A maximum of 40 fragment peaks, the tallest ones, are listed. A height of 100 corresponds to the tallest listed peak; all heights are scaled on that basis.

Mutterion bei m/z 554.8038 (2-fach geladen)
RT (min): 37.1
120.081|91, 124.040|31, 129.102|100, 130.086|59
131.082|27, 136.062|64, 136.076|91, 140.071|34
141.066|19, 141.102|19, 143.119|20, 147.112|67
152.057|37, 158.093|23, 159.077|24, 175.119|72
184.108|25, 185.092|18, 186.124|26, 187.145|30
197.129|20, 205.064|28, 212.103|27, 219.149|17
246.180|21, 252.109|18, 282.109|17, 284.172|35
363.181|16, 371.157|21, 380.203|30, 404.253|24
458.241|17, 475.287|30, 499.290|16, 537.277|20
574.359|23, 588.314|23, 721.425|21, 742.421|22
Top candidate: QTSAFVASAVK
Reliability: 99%
Competing matches: none found
Share of listed intensity explained: 37%
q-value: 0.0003
Source protein: DNA topoisomerase 4 subunit B (parE, B4F2J3)
Location: 342-352
Ion assignments:
mz,ion
120.081,immonium F
129.102,y1-H2O+
130.086,y1-NH3+
147.112,y1+
212.103,b2-H2O+
246.180,y2+
371.157,b4-NH3+
404.253,y4+
475.287,y5+
574.359,y6+
721.425,y7+

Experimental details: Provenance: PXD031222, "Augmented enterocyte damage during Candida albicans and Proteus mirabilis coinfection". Species listed for the study: Candida albicans and Proteus mirabilis HI4320. Sample details: strain: HI4320; medium: KBM cell culture medium; treatment: none (unconditioned medium); time: 5 h. Digestion of the proteins employed trypsin. The measurements were made on Q Exactive HF.